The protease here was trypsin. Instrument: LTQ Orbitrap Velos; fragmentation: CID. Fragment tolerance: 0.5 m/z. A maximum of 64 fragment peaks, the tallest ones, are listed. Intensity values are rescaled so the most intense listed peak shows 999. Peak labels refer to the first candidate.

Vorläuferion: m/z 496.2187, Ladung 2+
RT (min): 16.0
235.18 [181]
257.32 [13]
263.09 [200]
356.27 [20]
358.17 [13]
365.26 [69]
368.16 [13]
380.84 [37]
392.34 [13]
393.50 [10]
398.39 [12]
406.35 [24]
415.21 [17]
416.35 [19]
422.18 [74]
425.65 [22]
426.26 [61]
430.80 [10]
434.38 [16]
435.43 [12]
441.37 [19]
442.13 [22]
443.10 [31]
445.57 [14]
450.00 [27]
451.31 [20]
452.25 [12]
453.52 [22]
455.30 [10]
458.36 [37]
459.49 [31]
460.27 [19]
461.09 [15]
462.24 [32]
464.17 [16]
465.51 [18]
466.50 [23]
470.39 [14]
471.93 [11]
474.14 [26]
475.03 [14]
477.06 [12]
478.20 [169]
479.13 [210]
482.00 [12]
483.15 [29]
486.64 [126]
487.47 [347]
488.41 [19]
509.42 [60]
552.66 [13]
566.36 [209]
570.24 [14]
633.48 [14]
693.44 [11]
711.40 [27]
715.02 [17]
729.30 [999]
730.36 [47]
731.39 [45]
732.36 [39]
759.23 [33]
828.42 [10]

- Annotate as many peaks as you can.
  y3 (422.18) | y4 (509.42) | y5 (566.36) | y6 (729.30) | y6^2+ (365.26) | b2 (263.09) | b3 (426.26) | b4 (483.15) | y6-H2O (711.40) | a2 (235.18) | precursor-H2O^2+ (487.47) | y6 iso1 (730.36)

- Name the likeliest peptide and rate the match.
  YVYGSSC[Carbamidomethyl]R, probability 99%

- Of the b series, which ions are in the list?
  b2, b3 and b4.

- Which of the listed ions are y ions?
  y3, y4, y5 and y6.

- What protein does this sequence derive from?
  Peptidase M14 domain-containing protein (BN1723_016505, A0A0G4NFH3), residues 479 to 486; the same sequence is also encoded elsewhere (other genes: 4).

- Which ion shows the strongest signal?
  The signal at m/z 729.30 is annotated y6: the last 6 residues (YGSSCR), charge 1+.